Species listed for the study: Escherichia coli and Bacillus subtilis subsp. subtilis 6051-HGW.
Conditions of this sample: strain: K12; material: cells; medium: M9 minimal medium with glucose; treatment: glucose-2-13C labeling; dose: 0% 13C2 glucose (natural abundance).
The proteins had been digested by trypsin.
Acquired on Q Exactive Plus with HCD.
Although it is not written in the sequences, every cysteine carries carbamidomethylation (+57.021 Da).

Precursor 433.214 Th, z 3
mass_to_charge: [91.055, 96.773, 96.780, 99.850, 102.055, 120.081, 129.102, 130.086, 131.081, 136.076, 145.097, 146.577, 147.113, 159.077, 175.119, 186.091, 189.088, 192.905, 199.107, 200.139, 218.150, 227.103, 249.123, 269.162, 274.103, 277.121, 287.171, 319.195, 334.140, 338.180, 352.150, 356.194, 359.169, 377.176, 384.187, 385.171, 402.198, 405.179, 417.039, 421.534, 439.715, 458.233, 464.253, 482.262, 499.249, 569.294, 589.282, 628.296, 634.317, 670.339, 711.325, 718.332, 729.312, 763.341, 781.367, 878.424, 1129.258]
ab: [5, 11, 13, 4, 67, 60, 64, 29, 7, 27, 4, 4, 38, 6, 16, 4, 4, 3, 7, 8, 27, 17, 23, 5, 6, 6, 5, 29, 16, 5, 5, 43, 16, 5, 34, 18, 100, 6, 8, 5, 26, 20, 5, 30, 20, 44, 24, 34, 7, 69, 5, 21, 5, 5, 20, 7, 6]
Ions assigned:
102.055	immonium E
129.102	y1-H2O
130.086	y1-NH3
131.081	internal SA-CO
136.076	immonium Y
147.113	y1
159.077	internal SA
189.088	internal TS
199.107	b2-NH3
200.139	y2-H2O
218.150	y2
227.103	internal PE
269.162	b3-H2O
274.103	internal SAD
287.171	b3
319.195	y3
334.140	internal TSY-H2O
352.150	internal TSY
384.187	b4-H2O
385.171	b4-NH3
402.198	b4
439.715	y8-H2O++
464.253	y4-H2O
482.262	y4
499.249	b5
569.294	y5
628.296	b6
670.339	y6
711.325	b7-H2O
781.367	y7-H2O
878.424	y8-H2O
ID: KSADPETSYTAK
Conf.: 99%
Also possible: none
Mods: none
Formula: C55H88N14O22
Monoisotopic mass: 1296.6198 Da
Intensity explained: 70%
Bonds covered: 9 of 11
Organism: Escherichia coli
Residues the ladder does not order: K1-A3